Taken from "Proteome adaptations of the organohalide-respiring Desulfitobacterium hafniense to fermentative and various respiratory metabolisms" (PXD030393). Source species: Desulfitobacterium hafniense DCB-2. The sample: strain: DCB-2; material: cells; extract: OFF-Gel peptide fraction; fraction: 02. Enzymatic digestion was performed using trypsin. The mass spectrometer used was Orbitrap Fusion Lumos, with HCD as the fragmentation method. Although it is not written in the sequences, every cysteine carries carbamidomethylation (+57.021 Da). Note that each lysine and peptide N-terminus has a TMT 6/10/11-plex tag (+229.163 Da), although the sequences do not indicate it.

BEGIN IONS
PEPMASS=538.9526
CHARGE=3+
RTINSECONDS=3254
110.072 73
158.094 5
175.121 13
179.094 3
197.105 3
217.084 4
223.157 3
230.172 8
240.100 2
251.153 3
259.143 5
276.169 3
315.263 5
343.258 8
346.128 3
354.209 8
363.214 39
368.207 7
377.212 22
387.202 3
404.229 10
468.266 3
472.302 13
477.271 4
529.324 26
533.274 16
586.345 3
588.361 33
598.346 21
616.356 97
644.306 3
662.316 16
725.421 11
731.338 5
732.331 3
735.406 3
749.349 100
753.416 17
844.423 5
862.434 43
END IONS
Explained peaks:
mz,ion
175.121,y1 +R
276.169,y2 +T
404.229,y3 +Q
533.274,y4 +E
662.316,y5 +E
749.349,y6 +S
862.434,y7 +L
343.258,b1 +I
472.302,b2 +E
529.324,b3 +G
616.356,b4 +S
753.416,b5 +H
377.212,b5^2+
477.271,b7^2+ +LS
158.094,y1-NH3
259.143,y2-NH3
387.202,y3-NH3
644.306,y5-H2O
731.338,y6-H2O
844.423,y7-H2O
598.346,b4-H2O
735.406,b5-H2O
368.207,b5-H2O^2+
468.266,b7-H2O^2+
315.263,a1
588.361,a4
725.421,a5
217.084,int SE
223.157,int HL-CO
251.153,int HL
346.128,int SEE
110.072,immonium H
230.172,intact tag
Ranked matches: {"IEGSHLSEEQTR": "99%"}
Modifications: only the fixed ones
Molecular formula: C64[13C]4H112N19[15N]O25
Monoisotopic mass: 1613.8212 Da
Mass error: +9.1 ppm
Share of listed intensity explained: 91%
Cleavages seen: 11 of 11
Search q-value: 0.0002
Observed mass: 1613.836 Da
Residues the ladder does not order: none